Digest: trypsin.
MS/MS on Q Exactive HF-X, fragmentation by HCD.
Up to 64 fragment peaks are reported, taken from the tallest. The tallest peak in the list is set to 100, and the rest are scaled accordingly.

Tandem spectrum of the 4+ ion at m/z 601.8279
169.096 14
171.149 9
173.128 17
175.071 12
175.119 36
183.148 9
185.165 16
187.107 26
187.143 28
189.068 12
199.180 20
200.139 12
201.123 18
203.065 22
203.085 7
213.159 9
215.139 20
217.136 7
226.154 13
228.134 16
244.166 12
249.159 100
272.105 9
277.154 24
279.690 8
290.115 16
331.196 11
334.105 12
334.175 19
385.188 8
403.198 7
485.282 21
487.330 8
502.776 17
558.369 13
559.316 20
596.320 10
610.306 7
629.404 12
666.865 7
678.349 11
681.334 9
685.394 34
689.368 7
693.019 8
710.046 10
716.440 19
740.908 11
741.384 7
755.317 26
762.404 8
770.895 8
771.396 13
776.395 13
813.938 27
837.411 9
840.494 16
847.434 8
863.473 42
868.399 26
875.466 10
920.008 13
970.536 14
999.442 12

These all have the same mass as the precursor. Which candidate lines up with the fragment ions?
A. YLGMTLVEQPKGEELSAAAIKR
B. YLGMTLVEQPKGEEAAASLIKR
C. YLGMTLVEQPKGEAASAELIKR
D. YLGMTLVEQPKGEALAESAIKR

A. The matched b and y ions number 14 for A, 9 for B, 9 for C and 10 for D.

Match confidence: confident
What each peak is: a2 249.159; y16^2 863.473; y1 175.119; y13^2 685.394; y15^2 813.938; b2 277.154; y7 716.440; b3 334.175; int(GMT) 290.115; y18^2 970.536; y5 558.369; y17^2 920.008; y4^2 244.166; y6 629.404; y3-17^2 200.139; y14-17^2 740.908; y20^3 710.046; int(GMT-18) 272.105; y4 487.330; y5^2 279.690; int(LGMT) 403.198